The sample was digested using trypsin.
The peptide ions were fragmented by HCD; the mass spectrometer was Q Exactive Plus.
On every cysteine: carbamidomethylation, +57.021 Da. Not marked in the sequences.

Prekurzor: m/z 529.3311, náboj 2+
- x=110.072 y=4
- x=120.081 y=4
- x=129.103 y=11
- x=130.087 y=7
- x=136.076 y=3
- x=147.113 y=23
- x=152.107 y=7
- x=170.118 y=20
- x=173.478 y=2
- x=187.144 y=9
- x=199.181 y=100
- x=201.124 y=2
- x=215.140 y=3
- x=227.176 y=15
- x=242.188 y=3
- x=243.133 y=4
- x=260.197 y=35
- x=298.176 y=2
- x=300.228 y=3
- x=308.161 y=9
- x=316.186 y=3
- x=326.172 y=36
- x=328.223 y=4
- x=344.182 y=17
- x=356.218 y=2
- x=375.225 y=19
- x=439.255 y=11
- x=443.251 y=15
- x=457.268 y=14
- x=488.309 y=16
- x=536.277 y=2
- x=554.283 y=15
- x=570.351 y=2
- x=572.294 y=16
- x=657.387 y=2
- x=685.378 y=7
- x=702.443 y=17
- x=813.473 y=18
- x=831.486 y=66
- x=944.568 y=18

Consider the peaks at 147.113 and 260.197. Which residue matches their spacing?
The difference is 113.084, which corresponds to leucine or isoleucine (L/I), residue mass 113.084.

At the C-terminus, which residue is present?
The residue is lysine (K).

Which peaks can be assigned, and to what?
y1 at 147.113; y2 at 260.197; y3 at 375.225; y4 at 488.309; y5 at 702.443; y6 at 831.486; y7 at 944.568; b2 at 227.176; b3 at 356.218; b4 at 570.351; y1-H2O at 129.103; y1-NH3 at 130.087; y2-H2O at 242.188; y6-H2O at 813.473; a2 at 199.181; a3 at 328.223; internal-IE-CO at 215.140; internal-IE at 243.133; internal-EK[hydroxyisobutyryl]-CO at 316.186; internal-EK[hydroxyisobutyryl]-H2O at 326.172; internal-EK[hydroxyisobutyryl] at 344.182; internal-IEK[hydroxyisobutyryl]-H2O at 439.255; internal-K[hydroxyisobutyryl]LD at 443.251; internal-IEK[hydroxyisobutyryl] at 457.268; internal-EK[hydroxyisobutyryl]LD at 572.294

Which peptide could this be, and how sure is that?
LIEK[hydroxyisobutyryl]LDIK (90%)

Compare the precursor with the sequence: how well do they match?
Against the calculated m/z of 529.3288, the error is +4.3 ppm.

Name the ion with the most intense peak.
m/z 199.181, ion a2, the first 2 residues (LI), charge 1+, minus CO.

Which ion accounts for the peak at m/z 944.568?
The annotation at m/z 944.568 is y7, which stands for the last 7 residues (IEKLDIK), charge 1+.

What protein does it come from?
Elongation factor 2 (Eef2, P58252), residues 315 to 322.